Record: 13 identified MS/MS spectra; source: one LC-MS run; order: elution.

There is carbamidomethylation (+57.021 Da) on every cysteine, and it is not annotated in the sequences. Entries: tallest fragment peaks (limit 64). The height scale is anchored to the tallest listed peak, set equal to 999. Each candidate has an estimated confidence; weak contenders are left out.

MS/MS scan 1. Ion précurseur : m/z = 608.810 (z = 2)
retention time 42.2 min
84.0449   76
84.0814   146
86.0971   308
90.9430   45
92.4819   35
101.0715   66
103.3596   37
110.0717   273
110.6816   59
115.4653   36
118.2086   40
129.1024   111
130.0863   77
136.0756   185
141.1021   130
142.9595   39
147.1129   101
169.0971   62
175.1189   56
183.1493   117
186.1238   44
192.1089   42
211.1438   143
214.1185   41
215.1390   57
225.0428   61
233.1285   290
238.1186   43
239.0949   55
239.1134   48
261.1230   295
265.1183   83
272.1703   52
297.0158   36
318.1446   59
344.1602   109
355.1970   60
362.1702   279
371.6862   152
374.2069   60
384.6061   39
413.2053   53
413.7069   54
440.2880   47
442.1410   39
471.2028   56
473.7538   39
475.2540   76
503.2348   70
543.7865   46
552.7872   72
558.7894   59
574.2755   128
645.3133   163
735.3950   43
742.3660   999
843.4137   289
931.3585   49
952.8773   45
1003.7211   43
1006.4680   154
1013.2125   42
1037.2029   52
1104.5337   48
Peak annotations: 175.1189: y_1 +R; 272.1703: y_2 +P; 503.2348: y_4 +AC; 574.2755: y_5 +A; 645.3133: y_6 +A; 742.3660: y_7 +P; 371.6862: y_7(2+); 843.4137: y_8 +T; 1006.4680: y_9 +Y; 211.1438: b_2 +IP; 374.2069: b_3 +Y; 475.2540: b_4 +T; 413.2053: y_8-H2O(2+); 183.1493: a_2; 141.1021: int. PA-CO; 169.0971: int. PA; 214.1185: int. AAA; 233.1285: int. PY-CO; 261.1230: int. PY; 265.1183: int. YT; 344.1602: int. PYT-H2O; 362.1702: int. PYT; 471.2028: int. PAAAC; 86.0971: L/I immonium; 136.0756: Y immonium; 413.7069: y_8-H2O(2+)+i
Potential peptides:
* IPYTPAAACPR (99%)
Residues the ladder does not order: I1-P2, A8-C9

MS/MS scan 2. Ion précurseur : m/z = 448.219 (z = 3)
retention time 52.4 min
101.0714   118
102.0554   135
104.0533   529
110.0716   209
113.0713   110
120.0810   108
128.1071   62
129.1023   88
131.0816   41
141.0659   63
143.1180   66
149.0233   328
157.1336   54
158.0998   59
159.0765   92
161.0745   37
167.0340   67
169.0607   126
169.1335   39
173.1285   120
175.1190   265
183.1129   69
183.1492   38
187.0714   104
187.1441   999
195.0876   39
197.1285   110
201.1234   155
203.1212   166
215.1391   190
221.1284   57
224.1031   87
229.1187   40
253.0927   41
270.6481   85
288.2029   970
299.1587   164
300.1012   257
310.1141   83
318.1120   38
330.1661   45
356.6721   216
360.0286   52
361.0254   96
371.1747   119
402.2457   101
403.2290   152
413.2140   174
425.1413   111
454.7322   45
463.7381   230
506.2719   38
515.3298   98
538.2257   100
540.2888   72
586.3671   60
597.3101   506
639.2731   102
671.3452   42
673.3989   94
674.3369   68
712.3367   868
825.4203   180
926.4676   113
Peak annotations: 175.1190: y_1 +R; 288.2029: y_2 +I; 403.2290: y_3 +D; 540.2888: y_4 +H; 270.6481: y_4(2+); 597.3101: y_5 +G; 299.1587: y_5(2+); 712.3367: y_6 +D; 356.6721: y_6(2+); 825.4203: y_7 +L; 413.2140: y_7(2+); 926.4676: y_8 +T; 463.7381: y_8(2+); 187.0714: b_2 +EG; 318.1120: b_3 +M; 454.7322: y_8-H2O(2+); 169.0607: b_2-H2O; 300.1012: b_3-H2O; 102.0554: a_1; 159.0765: a_2; 173.1285: int. VT-CO; 183.1129: int. VT-H2O; 187.1441: int. TL-CO; 195.0876: int. GH; 197.1285: int. TL-H2O; 201.1234: int. VT; 215.1391: int. TL; 229.1187: int. LD; 253.0927: int. HD; 310.1141: int. DGH; 330.1661: int. TLD; 425.1413: int. DGHD; 104.0533: M immonium; 110.0716: H immonium
Potential peptides:
* EGMVTLDGHDIR (99%)
Residues the ladder does not order: E1-G2

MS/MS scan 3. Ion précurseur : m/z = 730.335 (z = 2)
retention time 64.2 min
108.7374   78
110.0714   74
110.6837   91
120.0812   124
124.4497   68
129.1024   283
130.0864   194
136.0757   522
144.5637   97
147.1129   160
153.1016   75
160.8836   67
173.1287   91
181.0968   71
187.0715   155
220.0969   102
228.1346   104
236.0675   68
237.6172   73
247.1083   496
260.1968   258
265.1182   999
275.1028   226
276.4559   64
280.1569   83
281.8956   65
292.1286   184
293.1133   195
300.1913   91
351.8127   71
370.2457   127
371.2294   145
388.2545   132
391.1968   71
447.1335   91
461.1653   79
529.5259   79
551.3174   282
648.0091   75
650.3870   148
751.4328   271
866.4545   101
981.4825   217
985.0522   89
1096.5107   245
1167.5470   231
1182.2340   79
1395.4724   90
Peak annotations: 147.1129: y_1 +K; 260.1968: y_2 +L; 388.2545: y_3 +Q; 551.3174: y_4 +Y; 650.3870: y_5 +V; 751.4328: y_6 +T; 866.4545: y_7 +D; 981.4825: y_8 +D; 1096.5107: y_9 +D; 1167.5470: y_10 +A; 293.1133: b_2 +EY; 129.1024: y_1-H2O; 130.0864: y_1-NH3; 370.2457: y_3-H2O; 371.2294: y_3-NH3; 275.1028: b_2-H2O; 461.1653: b_4-H2O; 265.1182: a_2; 187.0715: int. AD; 292.1286: int. YQ; 391.1968: int. VYQ; 447.1335: int. DDDT; 136.0757: Y immonium
Potential peptides:
* EYADDDTVYQLK (99%)
Residues the ladder does not order: E1-Y2

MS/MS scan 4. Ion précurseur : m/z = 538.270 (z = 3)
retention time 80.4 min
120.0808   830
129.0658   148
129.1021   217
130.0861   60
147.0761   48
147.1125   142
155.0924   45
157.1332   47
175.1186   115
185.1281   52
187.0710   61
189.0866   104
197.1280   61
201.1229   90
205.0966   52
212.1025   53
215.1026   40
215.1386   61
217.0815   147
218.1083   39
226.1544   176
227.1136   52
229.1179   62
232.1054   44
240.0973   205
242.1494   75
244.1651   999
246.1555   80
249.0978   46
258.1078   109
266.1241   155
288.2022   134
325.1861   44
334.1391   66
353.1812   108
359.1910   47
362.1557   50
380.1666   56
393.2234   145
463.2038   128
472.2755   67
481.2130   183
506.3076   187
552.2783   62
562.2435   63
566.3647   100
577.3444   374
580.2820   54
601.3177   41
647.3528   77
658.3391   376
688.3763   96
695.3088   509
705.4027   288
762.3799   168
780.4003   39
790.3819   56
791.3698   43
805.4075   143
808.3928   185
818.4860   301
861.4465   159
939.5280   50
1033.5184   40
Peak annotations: 147.1125: y_1 +K; 244.1651: y_2 +P; 359.1910: y_3 +D; 472.2755: y_4 +I; 601.3177: y_5 +E; 658.3391: y_6 +G; 805.4075: y_7 +F; 1033.5184: y_9 +DL; 266.1241: b_2 +HQ; 380.1666: b_3 +N; 481.2130: b_4 +T; 580.2820: b_5 +V; 695.3088: b_6 +D; 808.3928: b_7 +L; 129.1021: y_1-H2O; 130.0861: y_1-NH3; 226.1544: y_2-H2O; 249.0978: b_2-NH3; 362.1557: b_3-H2O; 463.2038: b_4-H2O; 232.1054: b_4-H2O(2+); 790.3819: b_7-H2O; 791.3698: b_7-NH3; 780.4003: a_7; 187.0710: int. GE; 201.1229: int. TV; 205.0966: int. FG; 215.1026: int. VD; 229.1179: int. DL; 334.1391: int. FGE; 120.0808: F immonium
Potential peptides:
* HQNTVDLFGEIDPK (99%)
Residues the ladder does not order: H1-Q2

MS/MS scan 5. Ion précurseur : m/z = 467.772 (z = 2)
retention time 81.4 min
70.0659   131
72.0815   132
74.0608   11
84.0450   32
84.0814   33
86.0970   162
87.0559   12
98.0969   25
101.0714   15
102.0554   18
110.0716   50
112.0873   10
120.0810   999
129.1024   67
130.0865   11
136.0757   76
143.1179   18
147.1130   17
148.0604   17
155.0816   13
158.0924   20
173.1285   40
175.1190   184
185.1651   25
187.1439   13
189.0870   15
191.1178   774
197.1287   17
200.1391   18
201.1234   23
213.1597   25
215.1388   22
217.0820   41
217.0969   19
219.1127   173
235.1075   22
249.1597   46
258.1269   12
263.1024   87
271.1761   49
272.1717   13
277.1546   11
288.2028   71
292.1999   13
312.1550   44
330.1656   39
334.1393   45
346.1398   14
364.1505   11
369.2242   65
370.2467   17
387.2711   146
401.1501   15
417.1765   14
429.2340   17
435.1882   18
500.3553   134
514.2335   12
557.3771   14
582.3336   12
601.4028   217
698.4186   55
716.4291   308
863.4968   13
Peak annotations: 175.1190: y_1 +R; 288.2028: y_2 +L; 387.2711: y_3 +V; 500.3553: y_4 +L; 601.4028: y_5 +T; 716.4291: y_6 +D; 863.4968: y_7 +F; 219.1127: b_2 +AF; 334.1393: b_3 +D; 435.1882: b_4 +T; 158.0924: y_1-NH3; 271.1761: y_2-NH3; 370.2467: y_3-NH3; 292.1999: y_5-H2O(2+); 698.4186: y_6-H2O; 417.1765: b_4-H2O; 191.1178: a_2; 185.1651: int. LV-CO; 187.1439: int. TL-CO; 189.0870: int. DT-CO; 197.1287: int. TL-H2O; 213.1597: int. LV; 215.1388: int. TL; 217.0820: int. DT; 235.1075: int. FD-CO; 263.1024: int. FD; 312.1550: int. DTL-H2O; 330.1656: int. DTL; 346.1398: int. FDT-H2O; 364.1505: int. FDT; 429.2340: int. DTLV; 72.0815: V immonium; 74.0608: T immonium; 86.0970: L/I immonium; 112.0873: R-NH3 immonium; 120.0810: F immonium
Potential peptides:
* AFDTLVLR (99%)
Residues the ladder does not order: none

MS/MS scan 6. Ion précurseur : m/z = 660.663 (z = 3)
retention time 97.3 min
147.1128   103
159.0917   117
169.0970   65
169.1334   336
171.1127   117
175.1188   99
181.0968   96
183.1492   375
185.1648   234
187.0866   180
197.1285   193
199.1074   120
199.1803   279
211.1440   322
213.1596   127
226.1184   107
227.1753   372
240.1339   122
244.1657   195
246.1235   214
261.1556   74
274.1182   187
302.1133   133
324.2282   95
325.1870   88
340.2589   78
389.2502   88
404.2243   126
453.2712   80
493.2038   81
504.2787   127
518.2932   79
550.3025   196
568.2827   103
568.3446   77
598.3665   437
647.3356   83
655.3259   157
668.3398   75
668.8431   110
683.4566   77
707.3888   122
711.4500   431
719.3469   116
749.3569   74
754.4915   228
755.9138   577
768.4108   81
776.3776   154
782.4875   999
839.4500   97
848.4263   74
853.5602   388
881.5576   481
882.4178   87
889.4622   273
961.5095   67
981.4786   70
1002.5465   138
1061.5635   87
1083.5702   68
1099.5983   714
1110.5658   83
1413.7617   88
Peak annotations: 175.1188: y_1 +R; 655.3259: y_6; 768.4108: y_7 +L; 1110.5658: y_10 +NDL; 668.3398: y_12(2+) +PQ; 213.1596: b_2 +LV; 185.1648: a_2; 159.0917: W immonium; 668.8431: y_12(2+)+i
Potential peptides:
* LVDWMPQNDLLGHANTR (90%)
Residues the ladder does not order: L1-V2, D3-M5, P6-Q7, N8-L10, G12-T16

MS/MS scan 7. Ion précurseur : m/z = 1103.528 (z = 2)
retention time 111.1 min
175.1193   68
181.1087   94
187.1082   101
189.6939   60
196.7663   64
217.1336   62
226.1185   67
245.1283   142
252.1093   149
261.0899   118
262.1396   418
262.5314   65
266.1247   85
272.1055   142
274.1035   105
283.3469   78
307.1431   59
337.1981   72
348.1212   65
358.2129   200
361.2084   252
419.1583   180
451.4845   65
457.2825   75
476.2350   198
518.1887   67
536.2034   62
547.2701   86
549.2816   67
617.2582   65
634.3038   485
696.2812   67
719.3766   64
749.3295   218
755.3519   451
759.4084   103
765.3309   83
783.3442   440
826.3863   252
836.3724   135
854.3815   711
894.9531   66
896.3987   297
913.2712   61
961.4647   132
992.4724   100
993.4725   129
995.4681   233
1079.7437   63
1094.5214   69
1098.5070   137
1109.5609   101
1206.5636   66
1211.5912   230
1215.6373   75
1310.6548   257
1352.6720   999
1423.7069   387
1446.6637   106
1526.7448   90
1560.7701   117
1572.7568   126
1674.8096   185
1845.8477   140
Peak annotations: 262.1396: y_2 +DK; 361.2084: y_3 +V; 476.2350: y_4 +D; 547.2701: y_5 +A; 634.3038: y_6 +S; 749.3295: y_7 +D; 896.3987: y_8 +F; 995.4681: y_9 +V; 1352.6720: y_12 +PFI; 1423.7069: y_13 +A; 1560.7701: y_14 +H; 1674.8096: y_16 +GG; 419.1583: b_4; 783.3442: b_8; 854.3815: b_9 +A; 1098.5070: b_11 +PF; 1211.5912: b_12 +I; 1310.6548: b_13 +V; 1572.7568: b_15 +FD; 1845.8477: b_18 +SAD; 272.1055: b_3-H2O; 765.3309: b_8-H2O; 836.3724: b_9-H2O; 755.3519: a_8; 826.3863: a_9; 1094.5214: p-H2O(2+); 217.1336: int. PF-CO; 245.1283: int. PF; 252.1093: int. GGH; 261.0899: int. ME; 266.1247: int. GHA; 274.1035: int. DSA; 348.1212: int. SME; 358.2129: int. PFI; 457.2825: int. PFIV; 719.3766: int. PFIVFD
Potential peptides:
* ASMELGGHAPFIVFDSADVDK (99%)
Residues the ladder does not order: A1-E4, P10-F11, D20-K21

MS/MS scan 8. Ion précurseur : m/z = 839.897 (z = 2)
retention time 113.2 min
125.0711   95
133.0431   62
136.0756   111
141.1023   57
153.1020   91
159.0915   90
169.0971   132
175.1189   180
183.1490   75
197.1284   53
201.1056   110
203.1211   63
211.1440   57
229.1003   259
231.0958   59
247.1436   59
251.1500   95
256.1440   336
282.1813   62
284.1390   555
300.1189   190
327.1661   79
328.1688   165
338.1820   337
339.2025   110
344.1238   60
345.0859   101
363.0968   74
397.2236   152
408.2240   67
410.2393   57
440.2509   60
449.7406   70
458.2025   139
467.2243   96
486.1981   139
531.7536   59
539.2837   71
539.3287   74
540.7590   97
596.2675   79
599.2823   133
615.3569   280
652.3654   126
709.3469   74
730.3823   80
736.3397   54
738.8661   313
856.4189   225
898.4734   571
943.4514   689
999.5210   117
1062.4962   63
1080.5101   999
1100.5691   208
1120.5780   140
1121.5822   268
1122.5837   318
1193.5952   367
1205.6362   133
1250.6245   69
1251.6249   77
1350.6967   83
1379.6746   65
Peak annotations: 175.1189: y_1 +R; 338.1820: y_2 +Y; 467.2243: y_3 +E; 596.2675: y_4 +E; 709.3469: y_5 +L; 856.4189: y_6 +F; 943.4514: y_7 +S; 1080.5101: y_8 +H; 540.7590: y_8(2+); 1193.5952: y_9 +L; 1379.6746: y_10 +W; 738.8661: y_11(2+) +P; 300.1189: b_3 +SDP; 486.1981: b_4 +W; 599.2823: b_5 +L; 736.3397: b_6 +H; 1062.4962: y_8-H2O; 531.7536: y_8-H2O(2+); 458.2025: a_4; 251.1500: int. LH; 256.1440: int. PW-CO; 284.1390: int. PW; 397.2236: int. PWL; 136.0756: Y immonium; 159.0915: W immonium
Potential peptides:
* SDPWLHSFLEEYR (99%)
Residues the ladder does not order: S1-D2

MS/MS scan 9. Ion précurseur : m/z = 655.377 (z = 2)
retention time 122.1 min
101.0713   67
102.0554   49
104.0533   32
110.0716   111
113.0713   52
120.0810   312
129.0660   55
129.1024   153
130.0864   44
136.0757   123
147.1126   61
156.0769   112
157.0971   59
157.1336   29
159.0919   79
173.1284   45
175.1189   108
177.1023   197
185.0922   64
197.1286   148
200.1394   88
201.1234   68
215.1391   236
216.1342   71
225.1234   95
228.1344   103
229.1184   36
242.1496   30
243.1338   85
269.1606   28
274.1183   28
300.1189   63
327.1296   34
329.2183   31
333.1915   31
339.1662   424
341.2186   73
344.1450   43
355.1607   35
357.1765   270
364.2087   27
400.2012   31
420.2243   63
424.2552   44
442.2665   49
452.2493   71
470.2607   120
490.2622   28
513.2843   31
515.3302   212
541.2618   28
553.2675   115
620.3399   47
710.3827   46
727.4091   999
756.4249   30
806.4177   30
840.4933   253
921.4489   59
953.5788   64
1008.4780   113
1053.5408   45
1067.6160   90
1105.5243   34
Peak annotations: 175.1189: y_1 +R; 515.3302: y_4 +NLL; 727.4091: y_6 +PD; 364.2087: y_6(2+); 840.4933: y_7 +L; 953.5788: y_8 +L; 1067.6160: y_9 +N; 243.1338: b_2 +EI; 357.1765: b_3 +N; 470.2607: b_4 +L; 710.3827: y_6-NH3; 225.1234: b_2-H2O; 339.1662: b_3-H2O; 452.2493: b_4-H2O; 102.0554: a_1; 215.1391: a_2; 442.2665: a_4; 200.1394: int. IN-CO; 228.1344: int. IN; 327.1296: int. PDN; 341.2186: int. INL
Potential peptides:
* EINLLPDNLLR (99%)
Residues the ladder does not order: E1-I2, P6-D7, N8-L10
Likely interfering peptide: GFPSDWSLSWK [z=2] - 147.1126: y_1; 333.1915: y_2; 420.2243: y_3; 620.3399: y_5; 806.4177: y_6; 921.4489: y_7; 1008.4780: y_8; 1105.5243: y_9

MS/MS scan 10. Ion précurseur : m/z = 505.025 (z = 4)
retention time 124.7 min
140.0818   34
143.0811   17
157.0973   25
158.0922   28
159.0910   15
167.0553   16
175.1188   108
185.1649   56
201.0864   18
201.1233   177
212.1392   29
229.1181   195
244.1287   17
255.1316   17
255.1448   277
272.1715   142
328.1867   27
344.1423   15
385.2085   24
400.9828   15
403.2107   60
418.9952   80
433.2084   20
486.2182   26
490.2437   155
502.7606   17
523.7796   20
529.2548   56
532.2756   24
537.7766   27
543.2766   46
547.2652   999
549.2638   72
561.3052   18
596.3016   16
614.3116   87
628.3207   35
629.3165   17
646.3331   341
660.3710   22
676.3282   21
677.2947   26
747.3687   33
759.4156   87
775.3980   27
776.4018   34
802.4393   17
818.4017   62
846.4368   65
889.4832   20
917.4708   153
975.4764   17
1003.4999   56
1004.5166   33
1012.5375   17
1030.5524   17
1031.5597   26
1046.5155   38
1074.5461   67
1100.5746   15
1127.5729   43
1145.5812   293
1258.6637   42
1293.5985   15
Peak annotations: 175.1188: y_1 +R; 272.1715: y_2 +P; 403.2107: y_3 +M; 490.2437: y_4 +S; 547.2652: y_5 +G; 646.3331: y_6 +V; 759.4156: y_7 +L; 229.1181: b_2 +VE; 328.1867: b_3 +V; 385.2085: b_4 +G; 532.2756: b_5 +F; 660.3710: b_6 +K; 775.3980: b_7 +D; 1003.4999: b_9 +ID; 1074.5461: b_10 +A; 537.7766: b_10(2+); 1145.5812: b_11 +A; 1258.6637: b_12 +I; 158.0922: y_1-NH3; 255.1448: y_2-NH3; 529.2548: y_5-H2O; 628.3207: y_6-H2O; 1127.5729: b_11-H2O; 201.1233: a_2; 143.0811: int. AA; 157.0973: int. VG; 244.1287: int. KD; 344.1423: int. DID; 433.2084: int. EVGF
Potential peptides:
* VEVGFKDIDAAILVGSMPR (99%)
Residues the ladder does not order: V1-E2, I8-D9

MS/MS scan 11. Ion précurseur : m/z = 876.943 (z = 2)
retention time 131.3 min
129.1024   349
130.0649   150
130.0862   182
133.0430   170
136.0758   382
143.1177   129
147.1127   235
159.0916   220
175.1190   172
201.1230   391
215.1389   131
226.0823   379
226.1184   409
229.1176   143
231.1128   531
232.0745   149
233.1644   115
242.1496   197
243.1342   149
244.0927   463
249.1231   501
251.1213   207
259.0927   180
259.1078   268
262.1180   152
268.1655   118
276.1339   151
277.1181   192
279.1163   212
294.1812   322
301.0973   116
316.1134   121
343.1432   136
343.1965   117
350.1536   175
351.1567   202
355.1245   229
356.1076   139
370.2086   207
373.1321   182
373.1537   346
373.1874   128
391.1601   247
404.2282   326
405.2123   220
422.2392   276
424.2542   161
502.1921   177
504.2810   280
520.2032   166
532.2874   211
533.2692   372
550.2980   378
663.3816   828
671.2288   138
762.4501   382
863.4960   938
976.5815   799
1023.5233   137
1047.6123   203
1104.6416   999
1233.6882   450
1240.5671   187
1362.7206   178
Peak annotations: 147.1127: y_1 +K; 294.1812: y_2 +F; 422.2392: y_3 +Q; 550.2980: y_4 +Q; 663.3816: y_5 +L; 762.4501: y_6 +V; 863.4960: y_7 +T; 976.5815: y_8 +L; 1047.6123: y_9 +A; 1104.6416: y_10 +G; 1233.6882: y_11 +E; 1362.7206: y_12 +E; 277.1181: b_2 +EF; 391.1601: b_3 +N; 520.2032: b_4 +E; 129.1024: y_1-H2O; 130.0862: y_1-NH3; 404.2282: y_3-H2O; 405.2123: y_3-NH3; 532.2874: y_4-H2O; 533.2692: y_4-NH3; 259.1078: b_2-H2O; 373.1537: b_3-H2O; 502.1921: b_4-H2O; 249.1231: a_2; 201.1230: int. TV; 215.1389: int. LT; 226.0823: int. NE-H2O; 242.1496: int. LQ; 244.0927: int. NE; 259.0927: int. EE; 262.1180: int. FN; 276.1339: int. QF; 316.1134: int. EEG; 343.1965: int. GALT; 355.1245: int. NEE-H2O; 370.2086: int. LQQ; 373.1321: int. NEE
Potential peptides:
* EFNEEGALTVLQQFK (99%)
Residues the ladder does not order: E1-F2

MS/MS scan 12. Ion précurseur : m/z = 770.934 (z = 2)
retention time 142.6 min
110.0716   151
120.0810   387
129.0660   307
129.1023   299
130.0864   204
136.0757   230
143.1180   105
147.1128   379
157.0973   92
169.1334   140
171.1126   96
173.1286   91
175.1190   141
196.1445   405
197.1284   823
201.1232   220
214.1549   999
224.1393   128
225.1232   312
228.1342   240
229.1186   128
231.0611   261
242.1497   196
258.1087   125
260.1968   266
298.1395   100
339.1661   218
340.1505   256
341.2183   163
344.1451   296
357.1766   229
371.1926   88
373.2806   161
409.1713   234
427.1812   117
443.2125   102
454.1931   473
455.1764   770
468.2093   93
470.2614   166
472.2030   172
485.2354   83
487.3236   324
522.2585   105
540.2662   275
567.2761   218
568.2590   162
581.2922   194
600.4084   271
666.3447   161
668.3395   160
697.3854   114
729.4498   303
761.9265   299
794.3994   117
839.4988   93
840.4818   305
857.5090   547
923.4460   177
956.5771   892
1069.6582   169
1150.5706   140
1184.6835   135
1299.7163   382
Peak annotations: 147.1128: y_1 +K; 260.1968: y_2 +L; 373.2806: y_3 +L; 487.3236: y_4 +N; 600.4084: y_5 +L; 729.4498: y_6 +E; 857.5090: y_7 +Q; 956.5771: y_8 +V; 1069.6582: y_9 +I; 1184.6835: y_10 +D; 1299.7163: y_11 +D; 242.1497: b_2 +QI; 357.1766: b_3 +D; 472.2030: b_4 +D; 129.1023: y_1-H2O; 130.0864: y_1-NH3; 839.4988: y_7-H2O; 840.4818: y_7-NH3; 224.1393: b_2-H2O; 225.1232: b_2-NH3; 339.1661: b_3-H2O; 340.1505: b_3-NH3; 454.1931: b_4-H2O; 455.1764: b_4-NH3; 567.2761: b_5-H2O; 568.2590: b_5-NH3; 666.3447: b_6-H2O; 794.3994: b_7-H2O; 923.4460: b_8-H2O; 1150.5706: b_10-H2O; 214.1549: a_2; 761.9265: p-H2O(2+); 201.1232: int. ID-CO; 228.1342: int. VQ; 229.1186: int. ID; 231.0611: int. DD; 258.1087: int. QE; 341.2183: int. IVQ; 344.1451: int. IDD; 371.1926: int. QEL; 443.2125: int. DDIV; 470.2614: int. IVQE; 485.2354: int. QELN
Potential peptides:
* QIDDIVQELNLLK (99%)
Residues the ladder does not order: Q1-I2

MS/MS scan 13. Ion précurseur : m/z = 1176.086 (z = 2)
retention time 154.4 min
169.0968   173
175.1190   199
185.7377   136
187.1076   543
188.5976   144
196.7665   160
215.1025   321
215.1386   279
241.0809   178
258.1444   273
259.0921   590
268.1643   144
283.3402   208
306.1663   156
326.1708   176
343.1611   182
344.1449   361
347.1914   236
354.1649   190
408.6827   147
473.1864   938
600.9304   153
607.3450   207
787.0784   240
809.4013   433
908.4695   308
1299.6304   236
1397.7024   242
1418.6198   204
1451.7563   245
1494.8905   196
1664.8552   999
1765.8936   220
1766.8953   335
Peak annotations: 347.1914: y_3 +AEK; 607.3450: y_5 +FL; 809.4013: y_7 +SD; 908.4695: y_8 +V; 1397.7024: y_12; 1664.8552: y_15 +PAV; 1765.8936: y_16 +T; 215.1025: b_2 +DV; 344.1449: b_3 +E; 473.1864: b_4 +E; 258.1444: y_2-H2O; 187.1076: a_2; 169.0968: int. PA; 215.1386: int. IT; 241.0809: int. EE-H2O; 259.0921: int. EE; 268.1643: int. PAV; 343.1611: int. VDQ; 1766.8953: y_16+i
Potential peptides:
* DVEEITPAVVDQFVSDFLAEK (99%)
Residues the ladder does not order: D1-V2, P7-V9, V10-F13, S15-D16, F17-L18, A19-K21

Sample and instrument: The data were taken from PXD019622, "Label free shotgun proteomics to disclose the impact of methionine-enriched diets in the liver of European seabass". Species of origin: Dicentrarchus labrax. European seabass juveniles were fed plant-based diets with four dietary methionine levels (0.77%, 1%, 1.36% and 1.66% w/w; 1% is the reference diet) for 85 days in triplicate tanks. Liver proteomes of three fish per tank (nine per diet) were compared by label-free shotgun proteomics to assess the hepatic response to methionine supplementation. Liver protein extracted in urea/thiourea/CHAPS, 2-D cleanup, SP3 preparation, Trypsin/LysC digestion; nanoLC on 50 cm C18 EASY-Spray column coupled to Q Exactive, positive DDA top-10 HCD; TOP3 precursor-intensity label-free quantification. Conditions of this sample: material: liver; time: 85 days of feeding. Protease: trypsin. Measurements were performed with Q Exactive as the instrument.